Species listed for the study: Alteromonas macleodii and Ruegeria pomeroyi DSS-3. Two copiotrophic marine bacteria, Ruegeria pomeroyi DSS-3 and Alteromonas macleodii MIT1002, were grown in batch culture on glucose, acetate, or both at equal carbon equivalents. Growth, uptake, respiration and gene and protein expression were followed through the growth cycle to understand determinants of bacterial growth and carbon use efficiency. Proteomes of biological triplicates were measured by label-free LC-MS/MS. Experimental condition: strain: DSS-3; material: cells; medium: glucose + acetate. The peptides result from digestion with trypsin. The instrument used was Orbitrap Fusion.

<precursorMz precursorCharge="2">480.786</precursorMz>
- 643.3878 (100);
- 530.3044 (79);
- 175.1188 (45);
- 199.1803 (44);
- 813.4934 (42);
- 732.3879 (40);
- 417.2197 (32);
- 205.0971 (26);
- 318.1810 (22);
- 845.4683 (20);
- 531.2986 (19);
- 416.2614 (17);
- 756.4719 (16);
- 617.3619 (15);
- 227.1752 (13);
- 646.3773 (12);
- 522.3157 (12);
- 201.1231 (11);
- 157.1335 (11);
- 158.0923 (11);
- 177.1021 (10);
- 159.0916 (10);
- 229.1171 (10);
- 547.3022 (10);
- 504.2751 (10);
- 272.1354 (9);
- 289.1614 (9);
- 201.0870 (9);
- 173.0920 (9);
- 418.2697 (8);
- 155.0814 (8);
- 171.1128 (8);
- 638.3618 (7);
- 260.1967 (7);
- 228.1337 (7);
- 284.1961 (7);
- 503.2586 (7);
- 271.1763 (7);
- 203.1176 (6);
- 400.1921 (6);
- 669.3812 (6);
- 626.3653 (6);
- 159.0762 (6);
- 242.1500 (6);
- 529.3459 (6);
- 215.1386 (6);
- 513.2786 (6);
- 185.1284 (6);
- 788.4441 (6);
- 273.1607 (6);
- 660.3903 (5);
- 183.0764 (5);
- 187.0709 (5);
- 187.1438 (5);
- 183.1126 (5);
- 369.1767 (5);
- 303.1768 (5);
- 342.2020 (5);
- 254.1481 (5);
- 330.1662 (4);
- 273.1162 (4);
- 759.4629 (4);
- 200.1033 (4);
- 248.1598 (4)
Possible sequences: {"FGILLQNR": 0.99}
Modifications: none
Intensity explained: 57%
Backbone bonds with an ion: 7 of 7
Species: Ruegeria pomeroyi
Measured neutral mass: 959.557 Da
Residues whose order the peaks leave open: none
Peak labels:
158.0923 y1-NH3
171.1128 int. GI
175.1188 y1
177.1021 a2
199.1803 int. IL-CO
205.0971 b2
227.1752 int. IL
242.1500 int. LQ
272.1354 y2-NH3
284.1961 int. GIL
289.1614 y2
318.1810 b3
400.1921 y3-NH3
417.2197 y3
513.2786 y4-NH3
530.3044 y4
626.3653 y5-NH3
643.3878 y5
756.4719 y6
813.4934 y7